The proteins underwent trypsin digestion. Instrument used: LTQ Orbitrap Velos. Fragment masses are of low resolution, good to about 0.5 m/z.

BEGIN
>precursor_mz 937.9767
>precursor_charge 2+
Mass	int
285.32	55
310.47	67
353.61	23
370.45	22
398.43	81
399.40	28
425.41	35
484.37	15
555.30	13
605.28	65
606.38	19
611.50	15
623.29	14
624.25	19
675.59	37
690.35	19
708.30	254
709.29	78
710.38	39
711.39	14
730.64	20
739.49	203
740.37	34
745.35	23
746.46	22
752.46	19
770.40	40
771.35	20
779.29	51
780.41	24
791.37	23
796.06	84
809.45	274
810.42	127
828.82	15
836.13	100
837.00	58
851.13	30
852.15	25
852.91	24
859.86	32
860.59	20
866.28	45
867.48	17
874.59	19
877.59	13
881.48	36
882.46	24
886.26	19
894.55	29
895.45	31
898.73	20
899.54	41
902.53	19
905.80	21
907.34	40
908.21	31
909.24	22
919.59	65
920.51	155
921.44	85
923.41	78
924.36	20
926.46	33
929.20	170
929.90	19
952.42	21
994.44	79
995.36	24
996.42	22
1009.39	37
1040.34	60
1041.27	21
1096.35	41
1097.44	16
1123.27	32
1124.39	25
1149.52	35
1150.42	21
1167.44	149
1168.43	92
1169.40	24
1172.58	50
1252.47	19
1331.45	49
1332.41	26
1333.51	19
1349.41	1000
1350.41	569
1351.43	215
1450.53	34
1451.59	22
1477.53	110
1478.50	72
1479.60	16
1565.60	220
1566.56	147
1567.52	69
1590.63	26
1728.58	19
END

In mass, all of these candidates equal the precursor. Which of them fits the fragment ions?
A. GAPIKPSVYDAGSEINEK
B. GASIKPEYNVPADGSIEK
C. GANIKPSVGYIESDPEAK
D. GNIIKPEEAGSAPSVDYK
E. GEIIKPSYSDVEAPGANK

Option D, GNIIKPEEAGSAPSVDYK. Matched b and y ions by option: 2 for A, 2 for B, 3 for C, 31 for D and 3 for E.

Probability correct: 0.99
Identified fragments: 708.30 y6; 779.29 y7; 866.28 y8; 923.41 y9; 994.44 y10; 1349.41 y13; 1477.53 y14; 739.49 y14(2+); 1590.63 y15; 796.06 y15(2+); 398.43 b4; 881.48 b8; 952.42 b9; 1009.39 b10; 1096.35 b11; 1167.44 b12; 1450.53 b15; 1565.60 b16; 1331.45 y13-18; 605.28 b6-18; 1149.52 b12-18; 929.20 prec-18(2+); 399.40 b4 13C; 709.29 y6 13C; 780.41 y7 13C; 882.46 b8 13C; 924.36 y9 13C; 995.36 y10 13C; 1097.44 b11 13C; 1168.43 b12 13C; 1350.41 y13 13C; 1451.59 b15 13C; 1478.50 y14 13C; 1566.56 b16 13C